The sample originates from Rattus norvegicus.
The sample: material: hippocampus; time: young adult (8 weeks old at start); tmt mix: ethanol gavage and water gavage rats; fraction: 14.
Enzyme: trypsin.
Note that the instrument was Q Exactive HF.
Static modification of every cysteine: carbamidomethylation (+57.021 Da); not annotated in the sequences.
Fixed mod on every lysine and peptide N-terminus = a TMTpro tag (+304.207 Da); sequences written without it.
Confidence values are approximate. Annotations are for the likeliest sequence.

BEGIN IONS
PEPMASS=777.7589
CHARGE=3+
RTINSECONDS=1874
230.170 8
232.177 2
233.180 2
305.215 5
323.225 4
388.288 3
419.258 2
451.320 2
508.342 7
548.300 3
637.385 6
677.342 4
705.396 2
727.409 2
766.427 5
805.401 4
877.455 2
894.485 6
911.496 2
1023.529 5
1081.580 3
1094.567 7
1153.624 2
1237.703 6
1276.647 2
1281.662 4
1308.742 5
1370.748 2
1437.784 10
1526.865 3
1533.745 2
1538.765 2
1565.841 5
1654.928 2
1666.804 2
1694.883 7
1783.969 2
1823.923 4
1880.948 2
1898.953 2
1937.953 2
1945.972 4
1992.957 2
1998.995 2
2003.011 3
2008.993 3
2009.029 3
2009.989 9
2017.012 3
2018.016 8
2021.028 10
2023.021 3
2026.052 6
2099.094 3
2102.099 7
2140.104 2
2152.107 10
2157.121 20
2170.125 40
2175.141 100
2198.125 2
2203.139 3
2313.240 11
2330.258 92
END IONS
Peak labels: b7 1437.784; y2 508.342; b9 1694.883; y7 1094.567; y3 637.385; y5 894.485; b5 1237.703; intact tag 305.215; b8 1565.841; b6 1308.742; y4 766.427; y6 1023.529; b10 1823.923; b4 805.401; b3 677.342; y8 1526.865; b2 548.300; y1 451.320; b1 419.258; y9 1654.928; b11 1880.948; y10 1783.969; y5-NH3 877.455
Ranking: {"NEEQKAEQEEGK": "99%"}
Molecular formula: C80[13C]21H166N20[15N]6O35 | Monoisotopic mass: 2330.2536 Da | Precursor error: +0.6 ppm | Explained intensity: 21% | Bond coverage: 11 of 11 | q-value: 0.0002 | Protein match: Pinin (Pnn, D3ZAY8)